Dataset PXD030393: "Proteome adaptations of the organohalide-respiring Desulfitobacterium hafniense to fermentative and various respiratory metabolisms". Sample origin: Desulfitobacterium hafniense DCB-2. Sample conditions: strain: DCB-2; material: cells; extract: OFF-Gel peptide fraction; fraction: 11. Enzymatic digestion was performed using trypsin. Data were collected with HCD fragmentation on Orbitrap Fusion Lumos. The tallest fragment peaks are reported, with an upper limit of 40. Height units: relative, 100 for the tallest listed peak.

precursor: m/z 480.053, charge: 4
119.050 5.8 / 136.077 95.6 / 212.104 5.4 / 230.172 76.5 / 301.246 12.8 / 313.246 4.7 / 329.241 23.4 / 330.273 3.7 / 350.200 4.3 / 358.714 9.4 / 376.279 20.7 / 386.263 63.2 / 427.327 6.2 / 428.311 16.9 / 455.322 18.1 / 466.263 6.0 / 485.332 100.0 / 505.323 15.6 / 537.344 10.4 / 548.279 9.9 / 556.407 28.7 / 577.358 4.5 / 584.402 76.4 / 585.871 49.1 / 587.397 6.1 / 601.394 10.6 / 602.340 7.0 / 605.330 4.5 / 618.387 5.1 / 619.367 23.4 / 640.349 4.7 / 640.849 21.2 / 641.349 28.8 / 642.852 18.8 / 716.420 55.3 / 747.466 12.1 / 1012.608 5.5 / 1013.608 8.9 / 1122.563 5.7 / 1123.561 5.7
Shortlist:
1) (tmt)-VVGVYPK(tmt)PNEK(tmt) (very high)
Monoisotopic mass: 1916.1704 Da
Matched intensity: 77%
Backbone bonds with an ion: 10 of 10
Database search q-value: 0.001
Fragment assignments: 136.077: imm. Y; 212.104: int(PN); 230.172: intact tag; 301.246: a1; 329.241: b1; 350.200: y4-NH3++; 358.714: y4++; 376.279: y1; 427.327: int(PK(tmt)-CO); 428.311: b2; 455.322: int(PK(tmt)); 485.332: b3; 505.323: y2; 537.344: y5++; 556.407: a4; 577.358: y6-NH3++; 584.402: b4; 585.871: y6++; 601.394: b7++; 602.340: y3-NH3; 618.387: int(YPK(tmt)); 619.367: y3; 716.420: y4; 747.466: b5